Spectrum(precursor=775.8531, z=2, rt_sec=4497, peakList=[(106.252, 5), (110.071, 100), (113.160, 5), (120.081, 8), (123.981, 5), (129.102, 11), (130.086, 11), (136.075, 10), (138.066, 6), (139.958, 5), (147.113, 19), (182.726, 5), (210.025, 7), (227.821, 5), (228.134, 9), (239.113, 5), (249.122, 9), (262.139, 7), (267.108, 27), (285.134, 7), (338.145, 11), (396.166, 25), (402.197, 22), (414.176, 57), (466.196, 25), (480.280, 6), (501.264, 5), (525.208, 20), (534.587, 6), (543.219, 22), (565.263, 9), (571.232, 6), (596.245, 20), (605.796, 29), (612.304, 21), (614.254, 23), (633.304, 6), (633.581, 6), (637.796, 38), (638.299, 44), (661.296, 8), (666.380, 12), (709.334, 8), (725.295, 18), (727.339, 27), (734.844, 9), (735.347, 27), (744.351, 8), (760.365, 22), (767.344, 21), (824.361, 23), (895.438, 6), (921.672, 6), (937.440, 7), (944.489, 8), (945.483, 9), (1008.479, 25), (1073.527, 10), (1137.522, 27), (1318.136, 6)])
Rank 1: EFHEAIVC(cam)VGM(ox)DK [99%]
Formula: C66H103N17O22S2
Calculated monoisotopic mass: 1549.6905 Da
Mass error: +0.7 ppm
Intensity explained: 80%
Cleavages seen: 10 of 12
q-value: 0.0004
Source protein: Lipocalin/cytosolic fatty-acid binding domain-containing protein (LOC100050100, A0A9L0RPN5)
Location: 158-170
Order taken from the database: E1-F2, G10-M11
Assignments:
110.071  imm(H)
120.081  imm(F)
129.102  y1-H2O+
130.086  y1-NH3+
147.113  y1+
239.113  internal HE-CO
249.122  a2+
262.139  y2+
267.108  internal HE
285.134  internal FH
338.145  internal HEA
396.166  b3-H2O+
402.197  y4-CH4SO+
414.176  b3+
466.196  y4+
501.264  y5-CH4SO+
525.208  b4-H2O+
543.219  b4+
565.263  y5+
596.245  b5-H2O+
605.796  y11-CH4SO++
614.254  b5+
637.796  y11++
638.299  y11++ iso1
661.296  y6-CH4SO+
709.334  b6-H2O+
725.295  y6+
727.339  b6+
760.365  y7-CH4SO+
767.344  prec-NH3++
824.361  y7+
937.440  y8+
944.489  y9-CH4SO+
1008.479  y9+
1073.527  y10-CH4SO+
1137.522  y10+

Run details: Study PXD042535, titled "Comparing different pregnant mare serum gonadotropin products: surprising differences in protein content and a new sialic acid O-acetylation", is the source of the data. Organism(s): Equus caballus. Experimental condition: material: pregnant mare serum gonadotropin product; product: company D. The protease here was trypsin. The mass spectrometer was Q Exactive.